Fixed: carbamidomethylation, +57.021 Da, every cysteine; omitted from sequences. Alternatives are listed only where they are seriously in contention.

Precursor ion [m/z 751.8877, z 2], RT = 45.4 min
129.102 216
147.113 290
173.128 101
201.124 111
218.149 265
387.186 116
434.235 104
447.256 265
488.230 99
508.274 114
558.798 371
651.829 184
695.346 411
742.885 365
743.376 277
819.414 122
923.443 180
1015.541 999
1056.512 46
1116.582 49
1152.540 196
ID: LSADTPVKEDTQAK, confident, 99%
Chemical formula: C63H107N17O25; Calculated monoisotopic mass: 1501.7624 Da; Precursor error: -1.0 ppm; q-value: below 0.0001; Protein's organism: Pseudomonas putida; Stretches of unproven order: A3-D4, P6-V7, K8-D10, T11-Q12
Peak identities: 129.10 is y1-H2O; 147.11 is y1; 173.13 is a2; 201.12 is b2; 218.15 is y2; 387.19 is b4; 447.26 is y4; 488.23 is b5; 508.27 is y9^2; 558.80 is y10^2; 651.83 is y12^2; 695.35 is y13^2; 742.89 is parent-H2O^2; 743.38 is parent-NH3^2; 819.41 is y7; 1015.54 is y9; 1056.51 is b10; 1116.58 is y10

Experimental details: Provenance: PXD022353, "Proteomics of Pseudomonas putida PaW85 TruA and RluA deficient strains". Derived from Pseudomonas putida KT2440. Cells grown in M9 glucose + casamino acids to mid-log (OD580 ~1.0); whole-cell proteome trypsin digested; label-free LC-MS/MS on Agilent 1200 nanoLC with LTQ Orbitrap XL; MaxQuant/Perseus quantification. Sample details: strain: PaW85 (KT2440 isogenic); material: whole cells; genotype: wild type; medium: M9 glucose + casamino acids; time: mid-log phase. The digesting enzyme was trypsin. The data come from LTQ Orbitrap XL.